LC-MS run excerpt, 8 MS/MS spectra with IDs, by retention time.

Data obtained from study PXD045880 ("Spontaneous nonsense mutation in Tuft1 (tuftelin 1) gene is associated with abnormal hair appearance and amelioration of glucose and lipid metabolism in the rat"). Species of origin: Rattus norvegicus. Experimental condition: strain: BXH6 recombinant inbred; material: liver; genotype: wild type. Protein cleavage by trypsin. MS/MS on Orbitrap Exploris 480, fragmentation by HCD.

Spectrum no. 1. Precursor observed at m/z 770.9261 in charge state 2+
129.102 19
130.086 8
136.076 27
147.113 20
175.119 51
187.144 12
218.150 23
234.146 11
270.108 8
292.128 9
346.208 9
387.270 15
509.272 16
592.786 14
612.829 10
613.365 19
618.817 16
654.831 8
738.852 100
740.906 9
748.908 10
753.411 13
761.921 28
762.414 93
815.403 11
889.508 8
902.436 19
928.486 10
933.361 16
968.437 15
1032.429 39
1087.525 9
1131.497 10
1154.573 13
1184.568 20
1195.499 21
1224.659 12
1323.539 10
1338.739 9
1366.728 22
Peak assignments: 175.119 y1 +R, 387.270 y3 +LV, 613.365 y5 +PE, 928.486 b7, 1154.573 b9 +PE, 1366.728 b11 +LV, 889.508 y7-NH3, 1224.659 y10-NH3, 612.829 y10-NH3²⁺, 1338.739 a11, 761.921 precursor-H2O²⁺, 762.414 precursor-NH3²⁺
Likeliest peptide: LWSTFHRPELVR, 90%
Modifications: none; Formula: C72H109N21O17

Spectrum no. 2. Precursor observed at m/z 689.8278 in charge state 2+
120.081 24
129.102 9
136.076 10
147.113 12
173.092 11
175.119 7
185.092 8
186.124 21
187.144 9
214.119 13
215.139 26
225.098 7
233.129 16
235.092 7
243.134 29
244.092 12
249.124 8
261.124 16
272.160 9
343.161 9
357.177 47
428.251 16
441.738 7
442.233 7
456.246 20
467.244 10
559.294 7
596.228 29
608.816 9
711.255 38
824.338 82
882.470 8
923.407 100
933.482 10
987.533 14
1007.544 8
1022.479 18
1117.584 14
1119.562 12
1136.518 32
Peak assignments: 175.119 y1 +R, 596.228 y5, 711.255 y6 +D, 824.338 y7 +L, 923.407 y8 +V, 1022.479 y9 +V, 1136.518 y10 +N, 243.134 b2 +IE, 357.177 b3 +N, 456.246 b4 +V, 215.139 a2, 428.251 a4, 186.124 int(NV-CO), 214.119 int(NV), 244.092 int(EN), 343.161 int(ENV), 442.233 int(ENVV)
Likeliest peptide: IENVVLDANC[Methylthio]SR, 99%
Modifications: methylthio (MMTS) blocking on C10; Formula: C55H95N17O20S2; Protein match: Polyadenylate-binding protein-interacting protein 1 (Paip1, A0A0G2JVP5); Organism: Rattus norvegicus

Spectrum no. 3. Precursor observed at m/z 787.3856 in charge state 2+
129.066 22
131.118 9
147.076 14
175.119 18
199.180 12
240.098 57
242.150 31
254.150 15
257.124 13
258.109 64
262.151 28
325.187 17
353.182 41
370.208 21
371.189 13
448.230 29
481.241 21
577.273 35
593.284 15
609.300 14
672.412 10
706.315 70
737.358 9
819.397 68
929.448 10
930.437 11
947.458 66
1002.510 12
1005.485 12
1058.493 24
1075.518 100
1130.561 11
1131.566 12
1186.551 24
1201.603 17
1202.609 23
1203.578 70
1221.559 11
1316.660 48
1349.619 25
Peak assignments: 175.119 y1 +R, 262.151 y2 +S, 448.230 y3 +W, 577.273 y4 +E, 706.315 y5 +E, 819.397 y6 +I, 947.458 y7 +Q, 1075.518 y8 +Q, 1203.578 y9 +Q, 1316.660 y10 +L, 258.109 b2 +EQ, 371.189 b3 +L, 929.448 y7-H2O, 930.437 y7-NH3, 1058.493 y8-NH3, 1186.551 y9-NH3, 593.284 y9-H2O²⁺, 240.098 b2-H2O, 353.182 b3-H2O, 481.241 b4-H2O, 609.300 b5-H2O, 737.358 b6-H2O, 242.150 int(QL), 257.124 int(QQ), 370.208 int(QLQ)
Likeliest peptide: EQLQQQIEEWSR, 99%
Modifications: none; Formula: C67H104N20O24; Protein match: MIA SH3 domain ER export factor 3 (Mia3, A0ABK0LMS4); Organism: Rattus norvegicus

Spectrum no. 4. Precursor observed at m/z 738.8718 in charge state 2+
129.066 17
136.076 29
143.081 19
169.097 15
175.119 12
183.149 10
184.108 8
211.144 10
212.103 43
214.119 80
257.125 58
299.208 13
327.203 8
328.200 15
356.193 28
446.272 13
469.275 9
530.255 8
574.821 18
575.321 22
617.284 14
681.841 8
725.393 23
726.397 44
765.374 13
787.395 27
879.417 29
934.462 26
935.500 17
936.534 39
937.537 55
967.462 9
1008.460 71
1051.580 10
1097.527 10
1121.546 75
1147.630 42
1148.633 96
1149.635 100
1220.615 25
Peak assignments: 175.119 y1 +R, 446.272 y4 +TGI, 765.374 y7 +C[Methylthio]AV, 879.417 y8 +N, 1008.460 y9 +E, 1121.546 y10 +I, 1220.615 y11 +V, 129.066 b2 +GA, 257.125 b3 +Q, 356.193 b4 +V, 469.275 b5 +I, 328.200 y3-NH3
Likeliest peptide: GAQVIENC[Methylthio]AVTGIR, 99%
Modifications: methylthio (MMTS) blocking on C8; Formula: C60H105N19O20S2; Protein match: Sarcosine dehydrogenase, mitochondrial (Sardh, Q64380); Organism: Rattus norvegicus

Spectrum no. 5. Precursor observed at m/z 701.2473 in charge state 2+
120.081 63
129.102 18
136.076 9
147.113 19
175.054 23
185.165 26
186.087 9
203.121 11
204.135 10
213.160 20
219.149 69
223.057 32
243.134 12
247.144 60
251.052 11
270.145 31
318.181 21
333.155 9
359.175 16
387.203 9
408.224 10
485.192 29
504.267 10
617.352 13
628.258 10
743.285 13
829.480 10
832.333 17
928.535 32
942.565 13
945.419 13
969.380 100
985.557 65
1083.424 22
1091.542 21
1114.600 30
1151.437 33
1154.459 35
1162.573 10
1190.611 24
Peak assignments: 147.113 y1 +K, 832.333 y6, 945.419 y7 +L, 1151.437 y9 +GC[Methylthio], 251.052 b2 +TC[Methylthio], 129.102 y1-H2O, 223.057 a2, 136.076 imm. Y
Likeliest peptide: TC[Methylthio]GC[Methylthio]LDEDYYK, 90%
Modifications: methylthio (MMTS) blocking on C2 and methylthio (MMTS) blocking on C4; Formula: C57H84N12O21S4
Apparently also in the isolation window: VFANPEDC[Methylthio]AGFGK (2+, m/z 700.80): 204.135 y2, 247.144 b2, 318.181 b3, 408.224 y4, 628.258 y6, 743.285 y7, 969.380 y9, 1083.424 y10, 1154.459 y11

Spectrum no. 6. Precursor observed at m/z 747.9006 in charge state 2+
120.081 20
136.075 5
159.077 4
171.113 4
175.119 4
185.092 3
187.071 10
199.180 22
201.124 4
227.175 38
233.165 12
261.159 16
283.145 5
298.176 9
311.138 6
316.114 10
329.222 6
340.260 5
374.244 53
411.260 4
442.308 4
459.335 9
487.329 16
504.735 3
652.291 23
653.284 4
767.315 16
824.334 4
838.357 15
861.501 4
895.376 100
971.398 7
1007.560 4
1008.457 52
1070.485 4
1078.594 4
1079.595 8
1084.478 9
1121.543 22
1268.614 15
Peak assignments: 175.119 y1 +R, 652.291 y6, 767.315 y7 +D, 838.357 y8 +A, 895.376 y9 +G, 1008.457 y10 +L, 504.735 y10²⁺, 1121.543 y11 +L, 1268.614 y12 +F, 227.175 b2 +LL, 374.244 b3 +F, 487.329 b4 +L, 199.180 a2, 459.335 a4, 159.077 int(AD-CO), 171.113 int(LG), 187.071 int(AD), 233.165 int(LF-CO), 261.159 int(LF), 120.081 imm. F
Likeliest peptide: LLFLLGADGGC[Methylthio]ITR, 99%
Modifications: methylthio (MMTS) blocking on C11; Formula: C66H111N17O18S2; Protein match: NADH-ubiquinone oxidoreductase 75 kDa subunit, mitochondrial (Ndufs1, Q66HF1); Organism: Rattus norvegicus

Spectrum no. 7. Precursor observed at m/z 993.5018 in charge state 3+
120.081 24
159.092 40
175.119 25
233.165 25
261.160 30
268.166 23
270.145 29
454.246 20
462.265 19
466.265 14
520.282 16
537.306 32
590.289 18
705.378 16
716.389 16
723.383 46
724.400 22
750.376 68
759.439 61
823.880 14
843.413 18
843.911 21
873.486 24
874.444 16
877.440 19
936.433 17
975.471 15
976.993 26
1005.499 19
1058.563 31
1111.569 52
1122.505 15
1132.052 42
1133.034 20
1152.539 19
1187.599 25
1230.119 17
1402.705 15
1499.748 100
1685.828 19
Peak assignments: 175.119 y1 +R, 590.289 y5, 877.440 y8 +STV, 1005.499 y9 +Q, 1152.539 y10 +M[Oxidation], 1132.052 y22²⁺, 1230.119 y24²⁺ +PV, 520.282 b5, 716.389 b7 +PV, 120.081 imm. F
Likeliest peptide: ASFITPVPGGVGPMTVAMLM[Oxidation]QSTVESAQR, 85%
Modifications: oxidation on M20; Formula: C128H212N34O41S3; Protein match: C-1-tetrahydrofolate synthase, cytoplasmic (Mthfd1, P27653); Organism: Rattus norvegicus

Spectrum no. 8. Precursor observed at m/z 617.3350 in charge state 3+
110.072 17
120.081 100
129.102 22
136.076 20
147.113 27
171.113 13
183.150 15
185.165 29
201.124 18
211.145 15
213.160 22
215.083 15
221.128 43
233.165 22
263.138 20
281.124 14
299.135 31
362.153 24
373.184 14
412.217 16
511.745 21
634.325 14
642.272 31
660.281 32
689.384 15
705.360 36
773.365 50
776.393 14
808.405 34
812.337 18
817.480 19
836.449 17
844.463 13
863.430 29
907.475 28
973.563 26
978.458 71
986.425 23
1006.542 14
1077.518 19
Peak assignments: 147.113 y1 +K, 808.405 y7, 907.475 y8 +V, 1006.542 y9 +V, 201.124 b2 +VT, 844.463 b8, 129.102 y1-H2O, 373.184 int(PFQ), 120.081 imm. F
Likeliest peptide: VTGLTPFQVVC[Methylthio]LQASLK, 90%
Modifications: methylthio (MMTS) blocking on C11; Formula: C83H140N20O23S2; Protein match: Bile acid-CoA:amino acid N-acyltransferase (Baat, Q63276); Organism: Rattus norvegicus